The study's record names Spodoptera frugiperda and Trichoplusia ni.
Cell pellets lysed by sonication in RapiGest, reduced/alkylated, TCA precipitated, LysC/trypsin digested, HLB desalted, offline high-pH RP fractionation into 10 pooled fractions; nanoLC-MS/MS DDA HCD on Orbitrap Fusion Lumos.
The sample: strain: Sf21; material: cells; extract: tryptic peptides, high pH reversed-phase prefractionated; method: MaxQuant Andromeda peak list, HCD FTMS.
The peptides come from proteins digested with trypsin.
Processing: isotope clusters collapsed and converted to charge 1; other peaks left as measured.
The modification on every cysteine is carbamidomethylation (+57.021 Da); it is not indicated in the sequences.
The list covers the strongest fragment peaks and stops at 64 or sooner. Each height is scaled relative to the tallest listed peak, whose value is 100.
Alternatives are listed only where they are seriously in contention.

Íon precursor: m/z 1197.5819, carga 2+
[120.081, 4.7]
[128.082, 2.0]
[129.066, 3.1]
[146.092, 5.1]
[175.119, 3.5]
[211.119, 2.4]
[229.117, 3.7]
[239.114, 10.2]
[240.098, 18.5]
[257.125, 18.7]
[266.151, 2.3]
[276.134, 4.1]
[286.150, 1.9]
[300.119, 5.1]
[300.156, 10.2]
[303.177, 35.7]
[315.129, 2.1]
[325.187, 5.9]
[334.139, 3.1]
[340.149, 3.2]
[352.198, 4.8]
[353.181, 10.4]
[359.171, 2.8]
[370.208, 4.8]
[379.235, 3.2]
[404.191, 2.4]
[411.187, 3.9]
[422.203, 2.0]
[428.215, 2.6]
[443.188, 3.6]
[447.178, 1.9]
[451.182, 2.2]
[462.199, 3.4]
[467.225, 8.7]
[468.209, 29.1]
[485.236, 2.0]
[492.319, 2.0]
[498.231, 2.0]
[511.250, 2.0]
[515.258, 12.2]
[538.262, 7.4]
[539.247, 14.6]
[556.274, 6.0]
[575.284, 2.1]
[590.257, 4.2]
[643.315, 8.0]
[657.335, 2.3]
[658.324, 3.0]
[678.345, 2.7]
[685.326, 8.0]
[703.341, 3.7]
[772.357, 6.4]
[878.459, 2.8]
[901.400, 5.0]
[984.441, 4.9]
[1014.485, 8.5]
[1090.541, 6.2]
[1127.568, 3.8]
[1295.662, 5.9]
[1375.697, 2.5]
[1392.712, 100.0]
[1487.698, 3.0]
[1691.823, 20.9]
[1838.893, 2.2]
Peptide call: QQIDAFPSDPPAILEEQPDQR
Conf.: 99%
Also possible: n/a
Intensity explained: 84% | Bond coverage: 15 of 20 | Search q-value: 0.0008 | Neutral mass: 2393.149 Da
Assignments: y1 +R 175.119, y2 +Q 303.177, y4 +PD 515.258, y5 +Q 643.315, y6 +E 772.357, y7 +E 901.400, y8 +L 1014.485, y9 +I 1127.568, y11 +PA 1295.662, y12 +P 1392.712, y15 +PSD 1691.823, y16 +F 1838.893, b2 +QQ 257.125, b3 +I 370.208, b4 +D 485.236, b5 +A 556.274, b6 +F 703.341, y2-NH3 286.150, y4-NH3 498.231, y12-NH3 1375.697, b2-H2O 239.114, b2-NH3 240.098, b3-H2O 352.198, b3-NH3 353.181, b4-H2O 467.225, b4-NH3 468.209, b5-H2O 538.262, b5-NH3 539.247, b6-H2O 685.326, b9-H2O 984.441, int ID 229.117, int PPA 266.151, int PSD 300.119, int IDA 300.156, int DAF 334.139, int PPAI 379.235, int QIDA 428.215, int PPAIL 492.319, imm(F) 120.081